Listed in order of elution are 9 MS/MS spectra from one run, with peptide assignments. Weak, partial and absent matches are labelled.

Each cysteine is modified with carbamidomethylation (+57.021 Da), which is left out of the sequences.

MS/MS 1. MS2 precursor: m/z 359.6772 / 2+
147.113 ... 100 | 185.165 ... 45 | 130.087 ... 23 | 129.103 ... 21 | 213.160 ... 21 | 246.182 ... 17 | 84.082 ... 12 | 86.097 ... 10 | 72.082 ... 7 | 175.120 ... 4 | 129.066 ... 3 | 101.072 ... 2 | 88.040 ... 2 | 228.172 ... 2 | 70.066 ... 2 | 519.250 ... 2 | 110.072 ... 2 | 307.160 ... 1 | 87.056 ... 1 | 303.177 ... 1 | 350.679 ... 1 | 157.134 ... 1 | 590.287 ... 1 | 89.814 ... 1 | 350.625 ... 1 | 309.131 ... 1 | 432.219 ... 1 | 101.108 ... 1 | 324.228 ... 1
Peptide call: GAASEAGR
Conf.: strong, 90%
Calculated mass: 717.3406 Da | Matched intensity: 5% | Order taken from the database: G1-A2, A6-G7
Fragment matches: [(101.072, "a2"), (129.066, "b2"), (175.120, "y1"), (303.177, "y3"), (432.219, "y4"), (519.250, "y5"), (590.287, "y6")]

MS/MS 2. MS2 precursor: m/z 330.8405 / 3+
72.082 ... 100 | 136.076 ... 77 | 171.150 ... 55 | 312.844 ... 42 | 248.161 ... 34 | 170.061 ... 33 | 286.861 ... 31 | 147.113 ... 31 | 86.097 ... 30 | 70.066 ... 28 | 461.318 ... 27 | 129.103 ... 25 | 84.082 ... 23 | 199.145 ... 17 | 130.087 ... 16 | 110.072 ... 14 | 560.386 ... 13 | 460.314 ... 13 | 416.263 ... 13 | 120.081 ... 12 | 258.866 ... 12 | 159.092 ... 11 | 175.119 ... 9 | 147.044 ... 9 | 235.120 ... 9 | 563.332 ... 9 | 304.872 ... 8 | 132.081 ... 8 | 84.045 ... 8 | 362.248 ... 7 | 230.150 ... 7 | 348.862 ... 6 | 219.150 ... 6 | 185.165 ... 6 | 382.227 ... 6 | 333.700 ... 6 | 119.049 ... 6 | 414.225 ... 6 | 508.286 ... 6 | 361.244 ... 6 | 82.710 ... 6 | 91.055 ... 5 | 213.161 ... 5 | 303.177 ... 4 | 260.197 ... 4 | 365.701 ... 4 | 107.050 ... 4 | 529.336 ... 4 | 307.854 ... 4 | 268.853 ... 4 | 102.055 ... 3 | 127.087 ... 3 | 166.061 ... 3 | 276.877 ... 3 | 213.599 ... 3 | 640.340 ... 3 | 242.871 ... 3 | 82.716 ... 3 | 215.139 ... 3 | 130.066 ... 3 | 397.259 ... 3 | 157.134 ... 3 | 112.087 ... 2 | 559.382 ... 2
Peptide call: YPHM(+15.99)LSVK
Conf.: moderate, 65%
Fragment matches: [(70.066, "immonium P"), (72.082, "immonium V"), (84.082, "immonium K-NH3"), (86.097, "immonium L/I"), (110.072, "immonium H"), (129.103, "y1-H2O"), (130.087, "y1-NH3"), (136.076, "immonium Y"), (147.113, "y1"), (215.139, "y4-NH3^2"), (333.700, "y6-CH4SO^2"), (365.701, "y6^2"), (382.227, "y7-CH4SO^2"), (414.225, "y7^2"), (529.336, "y5-CH4SO")]

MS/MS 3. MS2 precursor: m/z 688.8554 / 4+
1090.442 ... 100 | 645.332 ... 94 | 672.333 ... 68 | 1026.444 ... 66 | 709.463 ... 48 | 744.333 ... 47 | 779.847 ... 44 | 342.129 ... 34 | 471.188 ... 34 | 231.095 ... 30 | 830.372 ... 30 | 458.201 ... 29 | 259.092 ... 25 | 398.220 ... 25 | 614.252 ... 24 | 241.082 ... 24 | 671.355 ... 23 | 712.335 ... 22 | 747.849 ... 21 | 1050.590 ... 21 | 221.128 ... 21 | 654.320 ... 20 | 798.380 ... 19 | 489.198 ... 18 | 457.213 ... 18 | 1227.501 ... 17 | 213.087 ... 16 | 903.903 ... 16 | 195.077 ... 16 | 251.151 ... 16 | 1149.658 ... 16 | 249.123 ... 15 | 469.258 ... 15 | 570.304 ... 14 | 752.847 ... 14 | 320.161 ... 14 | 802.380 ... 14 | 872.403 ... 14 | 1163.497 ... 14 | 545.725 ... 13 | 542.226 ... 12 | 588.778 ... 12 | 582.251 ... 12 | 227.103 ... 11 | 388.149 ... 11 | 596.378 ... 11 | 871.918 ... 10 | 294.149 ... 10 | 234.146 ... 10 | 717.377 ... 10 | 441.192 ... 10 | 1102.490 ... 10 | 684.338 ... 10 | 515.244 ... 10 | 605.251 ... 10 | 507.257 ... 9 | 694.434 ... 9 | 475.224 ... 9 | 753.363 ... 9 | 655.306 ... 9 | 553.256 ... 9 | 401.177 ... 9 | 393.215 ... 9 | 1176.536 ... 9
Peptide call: KPALVSIPEDVVQAEAGGM(+15.99)HTVCLSK
Conf.: strong, 90%
Calculated mass: 2751.3935 Da | Matched intensity: 16% | Order taken from the database: K1-S6, P8-D10, Q13-E15, G17-V22, C23-L24, S25-K26
Fragment matches: [(234.146, "y2"), (507.257, "y4"), (553.256, "y10^2"), (588.778, "y11^2"), (596.378, "b6"), (709.463, "b7"), (744.333, "y14-NH3^2"), (752.847, "y14^2"), (802.380, "y15^2"), (1050.590, "b10"), (1149.658, "b11"), (1176.536, "y11")]

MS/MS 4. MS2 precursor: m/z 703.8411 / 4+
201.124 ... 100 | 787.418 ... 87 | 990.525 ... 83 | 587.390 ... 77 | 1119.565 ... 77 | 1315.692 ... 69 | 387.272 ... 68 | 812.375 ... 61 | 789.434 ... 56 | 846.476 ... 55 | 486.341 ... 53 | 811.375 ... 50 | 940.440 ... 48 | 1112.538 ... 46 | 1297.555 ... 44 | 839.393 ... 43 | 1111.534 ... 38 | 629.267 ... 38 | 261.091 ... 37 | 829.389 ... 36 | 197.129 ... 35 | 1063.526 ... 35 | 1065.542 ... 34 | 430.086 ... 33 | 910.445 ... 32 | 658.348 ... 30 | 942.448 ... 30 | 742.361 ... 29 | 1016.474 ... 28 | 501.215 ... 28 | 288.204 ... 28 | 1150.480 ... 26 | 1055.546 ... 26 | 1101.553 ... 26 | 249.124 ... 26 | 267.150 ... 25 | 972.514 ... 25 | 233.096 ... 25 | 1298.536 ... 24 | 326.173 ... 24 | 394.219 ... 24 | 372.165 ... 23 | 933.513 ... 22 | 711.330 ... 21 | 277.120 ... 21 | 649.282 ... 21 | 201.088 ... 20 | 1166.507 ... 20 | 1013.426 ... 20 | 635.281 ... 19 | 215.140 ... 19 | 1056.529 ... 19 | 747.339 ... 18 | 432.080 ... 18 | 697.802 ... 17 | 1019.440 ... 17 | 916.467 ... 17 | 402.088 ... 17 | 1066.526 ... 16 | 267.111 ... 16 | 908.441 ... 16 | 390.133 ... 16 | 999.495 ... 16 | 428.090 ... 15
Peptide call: SIMEECGGVHIHFPVEGSGSDTVVIR
Conf.: strong, 90%
Calculated mass: 2811.3320 Da | Matched intensity: 34% | Order taken from the database: S1-I2, M3-F13, P14-V15, G17-S18, G19-D21, I25-R26
Fragment matches: [(201.124, "b2"), (288.204, "y2"), (326.173, "internal PVE"), (387.272, "y3"), (390.133, "internal MEE"), (486.341, "y4"), (587.390, "y5"), (658.348, "y13^2"), (846.476, "y8"), (972.514, "y10-H2O"), (990.525, "y10"), (1101.553, "y11-H2O"), (1119.565, "y11"), (1315.692, "y13")]
Probably mixed in: FEPIHGNFLLTGAYDNTAK, 3+, precursor 703.36. Ions: b2 277.120, y6 711.330, y8 839.393, y9 940.440, b8 942.448

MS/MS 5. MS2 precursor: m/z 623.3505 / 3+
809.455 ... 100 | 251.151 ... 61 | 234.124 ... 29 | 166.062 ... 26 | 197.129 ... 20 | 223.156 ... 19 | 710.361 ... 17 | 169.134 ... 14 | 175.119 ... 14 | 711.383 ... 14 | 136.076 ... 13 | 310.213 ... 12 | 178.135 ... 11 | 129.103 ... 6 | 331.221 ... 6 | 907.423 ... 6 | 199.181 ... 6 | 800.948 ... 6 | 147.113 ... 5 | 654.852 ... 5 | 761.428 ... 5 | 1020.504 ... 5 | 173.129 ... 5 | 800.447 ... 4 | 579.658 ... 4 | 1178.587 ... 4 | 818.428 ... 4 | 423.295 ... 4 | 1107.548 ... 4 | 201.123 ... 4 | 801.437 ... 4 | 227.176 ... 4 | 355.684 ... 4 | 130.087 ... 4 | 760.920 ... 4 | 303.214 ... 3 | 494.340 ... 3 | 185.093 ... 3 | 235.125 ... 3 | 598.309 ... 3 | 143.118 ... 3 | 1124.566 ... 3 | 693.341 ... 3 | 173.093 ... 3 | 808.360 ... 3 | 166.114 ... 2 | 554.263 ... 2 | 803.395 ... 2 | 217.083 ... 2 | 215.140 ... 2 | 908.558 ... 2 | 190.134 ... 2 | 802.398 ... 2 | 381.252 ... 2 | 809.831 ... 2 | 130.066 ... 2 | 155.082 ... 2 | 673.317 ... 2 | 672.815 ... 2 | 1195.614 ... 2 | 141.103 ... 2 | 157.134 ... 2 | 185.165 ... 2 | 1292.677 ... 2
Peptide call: LHPVILASIVDSYERR
Conf.: very strong, 99%
Calculated mass: 1867.0316 Da | Matched intensity: 69% | Order taken from the database: L1-H2, V4-I5, S8-D11, S12-E14
Fragment matches: [(136.076, "immonium Y"), (166.114, "y2^2"), (169.134, "internal PV-CO"), (173.129, "internal SI-CO"), (175.119, "y1"), (197.129, "internal PV"), (199.181, "internal IL-CO"), (201.123, "internal SI"), (223.156, "a2"), (227.176, "internal IL"), (251.151, "b2"), (310.213, "internal PVI"), (331.221, "y2"), (355.684, "y5^2"), (423.295, "internal PVIL"), (598.309, "y10^2"), (654.852, "y11^2"), (710.361, "y5"), (760.920, "y13^2"), (761.428, "y13^2 M+1"), (800.447, "y14-H2O^2"), (800.948, "y14-NH3^2"), (808.360, "y6-NH3"), (809.455, "y14^2"), (907.423, "y7-NH3"), (1020.504, "y8-NH3"), (1107.548, "y9-NH3"), (1124.566, "y9"), (1178.587, "y10-NH3"), (1195.614, "y10")]

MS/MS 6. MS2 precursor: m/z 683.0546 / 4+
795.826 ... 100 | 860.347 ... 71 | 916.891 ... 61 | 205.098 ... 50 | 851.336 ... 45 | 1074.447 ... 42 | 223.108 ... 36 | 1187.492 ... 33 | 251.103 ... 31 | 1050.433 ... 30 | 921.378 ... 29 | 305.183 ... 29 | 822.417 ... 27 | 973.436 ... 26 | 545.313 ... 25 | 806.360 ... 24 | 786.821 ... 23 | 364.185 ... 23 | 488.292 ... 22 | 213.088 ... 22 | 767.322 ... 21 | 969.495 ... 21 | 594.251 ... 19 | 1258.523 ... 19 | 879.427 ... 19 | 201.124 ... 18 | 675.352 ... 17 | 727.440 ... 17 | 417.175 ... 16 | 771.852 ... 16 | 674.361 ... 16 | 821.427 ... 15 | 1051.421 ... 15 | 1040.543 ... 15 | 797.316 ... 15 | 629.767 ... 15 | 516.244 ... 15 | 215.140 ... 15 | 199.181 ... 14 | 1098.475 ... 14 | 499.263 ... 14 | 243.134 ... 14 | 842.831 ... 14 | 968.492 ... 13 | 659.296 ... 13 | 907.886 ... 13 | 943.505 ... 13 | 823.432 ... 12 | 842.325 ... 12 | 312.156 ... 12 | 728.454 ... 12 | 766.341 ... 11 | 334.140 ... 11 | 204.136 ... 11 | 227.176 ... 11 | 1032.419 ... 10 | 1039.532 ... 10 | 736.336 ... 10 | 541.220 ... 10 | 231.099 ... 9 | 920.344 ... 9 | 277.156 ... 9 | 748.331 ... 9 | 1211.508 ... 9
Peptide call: GFETVSYLLEGGSMAHEDFCGHTGK
Conf.: very strong, 99%
Calculated mass: 2728.1898 Da | Matched intensity: 70% | Order taken from the database: G1-F2, T4-V5, S6-Y7, G12-M14, G21-H22, G24-K25
Fragment matches: [(199.181, "internal LL-CO"), (201.124, "internal TV"), (204.136, "y2"), (205.098, "b2"), (213.088, "internal ET-H2O"), (215.140, "internal LE-CO"), (223.108, "internal SY-CO"), (227.176, "internal LL"), (231.099, "internal ET"), (243.134, "internal LE"), (251.103, "internal SY"), (277.156, "internal YL"), (305.183, "y3"), (334.140, "b3"), (364.185, "internal SYL"), (417.175, "b4-H2O"), (499.263, "y5"), (516.244, "b5-H2O"), (594.251, "y10^2"), (629.767, "y11^2"), (659.296, "y6"), (766.341, "b7-H2O"), (767.322, "y14^2"), (786.821, "y15-H2O^2"), (795.826, "y15^2"), (806.360, "y7"), (851.336, "y16-H2O^2"), (860.347, "y16^2"), (879.427, "b8-H2O"), (907.886, "y17-H2O^2"), (916.891, "y17^2"), (921.378, "y8"), (973.436, "y18^2"), (1032.419, "y9-H2O"), (1050.433, "y9"), (1098.475, "y20^2"), (1187.492, "y10"), (1258.523, "y11")]

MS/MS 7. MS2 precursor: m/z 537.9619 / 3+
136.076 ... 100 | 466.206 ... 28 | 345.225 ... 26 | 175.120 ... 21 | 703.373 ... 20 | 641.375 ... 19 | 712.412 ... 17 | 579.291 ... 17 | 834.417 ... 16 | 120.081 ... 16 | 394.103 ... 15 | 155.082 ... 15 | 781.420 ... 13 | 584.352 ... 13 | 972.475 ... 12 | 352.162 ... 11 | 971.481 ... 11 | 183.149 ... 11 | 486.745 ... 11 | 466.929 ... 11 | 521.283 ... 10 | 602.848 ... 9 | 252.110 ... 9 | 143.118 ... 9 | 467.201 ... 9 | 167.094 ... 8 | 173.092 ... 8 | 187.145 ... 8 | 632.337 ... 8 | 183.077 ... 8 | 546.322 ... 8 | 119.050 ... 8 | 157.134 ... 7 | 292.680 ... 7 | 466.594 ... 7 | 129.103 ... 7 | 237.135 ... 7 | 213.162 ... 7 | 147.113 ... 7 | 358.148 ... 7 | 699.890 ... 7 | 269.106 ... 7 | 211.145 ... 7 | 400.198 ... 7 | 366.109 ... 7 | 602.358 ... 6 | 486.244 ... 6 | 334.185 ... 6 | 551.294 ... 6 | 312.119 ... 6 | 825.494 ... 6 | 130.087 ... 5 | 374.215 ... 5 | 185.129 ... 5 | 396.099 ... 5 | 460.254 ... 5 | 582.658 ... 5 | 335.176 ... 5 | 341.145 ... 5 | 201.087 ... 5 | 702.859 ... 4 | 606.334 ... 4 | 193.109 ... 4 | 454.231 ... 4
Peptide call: ESAALSEVLAGPLAQR
Conf.: strong, 90%
Calculated mass: 1610.8628 Da | Matched intensity: 14% | Order taken from the database: E1-V8, P12-L13, A14-Q15
Fragment matches: [(175.120, "y1"), (292.680, "y5^2"), (341.145, "b4-H2O"), (374.215, "y3"), (454.231, "b5-H2O"), (584.352, "y5"), (641.375, "y6"), (712.412, "y7"), (825.494, "y8")]

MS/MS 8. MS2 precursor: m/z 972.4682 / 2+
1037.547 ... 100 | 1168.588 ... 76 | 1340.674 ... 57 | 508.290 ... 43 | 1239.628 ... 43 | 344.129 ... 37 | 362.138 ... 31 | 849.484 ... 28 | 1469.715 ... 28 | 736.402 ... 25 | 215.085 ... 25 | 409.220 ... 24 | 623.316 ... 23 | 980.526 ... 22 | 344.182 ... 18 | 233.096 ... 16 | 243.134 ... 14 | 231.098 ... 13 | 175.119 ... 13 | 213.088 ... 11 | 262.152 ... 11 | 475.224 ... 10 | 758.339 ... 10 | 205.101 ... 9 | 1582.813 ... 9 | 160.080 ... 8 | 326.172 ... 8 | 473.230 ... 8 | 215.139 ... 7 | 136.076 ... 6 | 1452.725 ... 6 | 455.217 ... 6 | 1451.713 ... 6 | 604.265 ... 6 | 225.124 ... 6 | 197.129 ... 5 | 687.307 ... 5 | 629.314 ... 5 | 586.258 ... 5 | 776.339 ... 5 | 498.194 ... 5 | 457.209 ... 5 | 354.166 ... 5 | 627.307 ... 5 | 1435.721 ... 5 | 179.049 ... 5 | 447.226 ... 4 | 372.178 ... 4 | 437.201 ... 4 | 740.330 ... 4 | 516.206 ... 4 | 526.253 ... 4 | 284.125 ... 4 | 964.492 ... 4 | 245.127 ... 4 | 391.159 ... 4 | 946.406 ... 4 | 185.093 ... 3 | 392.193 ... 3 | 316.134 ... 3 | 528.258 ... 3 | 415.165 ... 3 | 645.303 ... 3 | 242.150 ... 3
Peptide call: MTELETAMGMIIDVFSR
Conf.: very strong, 99%
Calculated mass: 1942.9202 Da | Matched intensity: 87% | Order taken from the database: M1-T2
Fragment matches: [(175.119, "y1"), (205.101, "a2"), (213.088, "internal TE-H2O"), (215.085, "b2-H2O"), (215.139, "internal EL-CO"), (225.124, "internal EL-H2O"), (231.098, "internal TE"), (233.096, "b2"), (243.134, "internal EL"), (245.127, "y2-NH3"), (262.152, "y2"), (326.172, "internal TEL-H2O"), (344.129, "b3-H2O"), (344.182, "internal TEL"), (354.166, "internal ELE-H2O"), (362.138, "b3"), (372.178, "internal ELE"), (392.193, "y3-NH3"), (409.220, "y3"), (447.226, "a4"), (457.209, "b4-H2O"), (475.224, "b4"), (508.290, "y4"), (586.258, "b5-H2O"), (604.265, "b5"), (623.316, "y5"), (687.307, "b6-H2O"), (736.402, "y6"), (758.339, "b7-H2O"), (849.484, "y7"), (946.406, "b9-H2O"), (980.526, "y8"), (1037.547, "y9"), (1168.588, "y10"), (1239.628, "y11"), (1340.674, "y12"), (1451.713, "y13-H2O"), (1452.725, "y13-H2O M+1"), (1469.715, "y13"), (1582.813, "y14")]

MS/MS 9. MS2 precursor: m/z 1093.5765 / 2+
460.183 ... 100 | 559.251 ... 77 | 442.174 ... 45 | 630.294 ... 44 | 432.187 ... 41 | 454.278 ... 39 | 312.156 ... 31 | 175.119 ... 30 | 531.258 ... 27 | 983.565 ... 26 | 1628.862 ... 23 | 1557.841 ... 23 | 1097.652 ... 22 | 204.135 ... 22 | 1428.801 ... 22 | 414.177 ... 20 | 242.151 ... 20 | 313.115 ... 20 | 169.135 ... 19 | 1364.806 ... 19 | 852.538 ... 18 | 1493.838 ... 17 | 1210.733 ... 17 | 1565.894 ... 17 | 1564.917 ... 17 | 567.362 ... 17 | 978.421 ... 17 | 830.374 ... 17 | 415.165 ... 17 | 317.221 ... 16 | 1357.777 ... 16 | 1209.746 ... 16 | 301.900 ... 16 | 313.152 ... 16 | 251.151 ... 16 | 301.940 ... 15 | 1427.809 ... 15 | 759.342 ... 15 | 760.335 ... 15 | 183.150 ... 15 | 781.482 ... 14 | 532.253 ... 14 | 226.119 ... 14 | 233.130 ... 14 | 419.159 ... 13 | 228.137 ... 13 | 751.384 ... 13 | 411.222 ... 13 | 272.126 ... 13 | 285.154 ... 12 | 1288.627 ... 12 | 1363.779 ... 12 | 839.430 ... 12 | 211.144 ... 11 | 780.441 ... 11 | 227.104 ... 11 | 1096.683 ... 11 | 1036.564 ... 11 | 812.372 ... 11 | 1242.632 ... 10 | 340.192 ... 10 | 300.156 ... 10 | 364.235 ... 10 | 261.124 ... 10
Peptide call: (-17.03)-QNSFVAEAM(+15.99)LLMATILHLGK
Conf.: very strong, 99%
Calculated mass: 2185.1275 Da | Matched intensity: 52% | Order taken from the database: Q1-S3, T14-I15, G19-K20
Fragment matches: [(204.135, "y2"), (251.151, "internal LH"), (272.126, "internal AEA"), (300.156, "internal VAE"), (313.115, "b3"), (317.221, "y3"), (364.235, "internal ILH"), (419.159, "internal AEAM(+15.99)"), (432.187, "a4"), (442.174, "b4-H2O"), (454.278, "y4"), (460.183, "b4"), (531.258, "a5"), (559.251, "b5"), (567.362, "y5"), (630.294, "b6"), (759.342, "b7"), (781.482, "y7"), (812.372, "b8-H2O"), (830.374, "b8"), (852.538, "y8"), (983.565, "y9"), (1209.746, "y11"), (1427.809, "y13"), (1428.801, "y13 M+1")]

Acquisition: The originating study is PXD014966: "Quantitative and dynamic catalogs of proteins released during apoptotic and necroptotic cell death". The sample analysed here came from Homo sapiens. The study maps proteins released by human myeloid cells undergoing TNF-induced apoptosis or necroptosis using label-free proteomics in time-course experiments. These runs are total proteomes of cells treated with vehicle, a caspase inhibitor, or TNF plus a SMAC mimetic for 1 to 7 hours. Sample conditions: time: 7 h; method: label-free. Protein cleavage by trypsin. The data were collected using HCD fragmentation.